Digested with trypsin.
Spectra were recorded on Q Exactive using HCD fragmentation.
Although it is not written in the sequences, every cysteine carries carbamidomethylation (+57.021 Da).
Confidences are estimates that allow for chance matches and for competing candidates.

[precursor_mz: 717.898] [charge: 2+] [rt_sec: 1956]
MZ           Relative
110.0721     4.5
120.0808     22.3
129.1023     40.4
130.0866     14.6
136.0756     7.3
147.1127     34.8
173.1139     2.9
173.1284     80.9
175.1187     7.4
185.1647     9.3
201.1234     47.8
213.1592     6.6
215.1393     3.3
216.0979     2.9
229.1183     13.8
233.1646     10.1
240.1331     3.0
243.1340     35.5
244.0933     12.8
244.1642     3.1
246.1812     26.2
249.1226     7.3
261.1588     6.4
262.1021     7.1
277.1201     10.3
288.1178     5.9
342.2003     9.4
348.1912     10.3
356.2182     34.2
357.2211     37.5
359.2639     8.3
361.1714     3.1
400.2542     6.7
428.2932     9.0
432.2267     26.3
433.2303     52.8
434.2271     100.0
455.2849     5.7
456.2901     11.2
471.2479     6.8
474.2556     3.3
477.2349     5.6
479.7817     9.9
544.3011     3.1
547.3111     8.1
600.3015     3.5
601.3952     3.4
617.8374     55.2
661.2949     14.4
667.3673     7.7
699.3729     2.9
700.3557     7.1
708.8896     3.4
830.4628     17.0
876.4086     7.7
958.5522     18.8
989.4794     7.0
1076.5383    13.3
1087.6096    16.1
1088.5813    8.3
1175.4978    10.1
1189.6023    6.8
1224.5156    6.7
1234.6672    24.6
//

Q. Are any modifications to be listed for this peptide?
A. The answer is no.

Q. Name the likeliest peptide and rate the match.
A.
* TVFEKNDLEIVK | 99%

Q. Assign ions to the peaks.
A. {"120.08": "Imm-F", "129.10": "y1-H2O", "130.09": "y1-NH3", "147.11": "y1", "173.13": "a2", "185.16": "int(IV-CO)", "201.12": "b2", "213.16": "int(IV)", "215.14": "int(LE-CO)", "229.12": "int(DL)", "243.13": "int(LE)", "246.18": "y2", "249.12": "int(FE-CO)", "277.12": "int(FE)", "342.20": "int(EIV)", "348.19": "b3", "356.22": "int(LEI)", "359.26": "y3", "455.28": "int(LEIV)", "471.25": "int(DLEI)", "477.23": "b4", "479.78": "y8²⁺", "544.30": "y9²⁺", "601.40": "y5", "617.84": "y10²⁺", "667.37": "y11²⁺", "708.89": "prec-H2O²⁺", "830.46": "y7", "958.55": "y8", "1087.61": "y9", "1189.60": "b10", "1234.67": "y10"}

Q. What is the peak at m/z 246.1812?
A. Assignment for m/z 246.1812: y2, i.e. the last 2 residues (VK), charge 1+.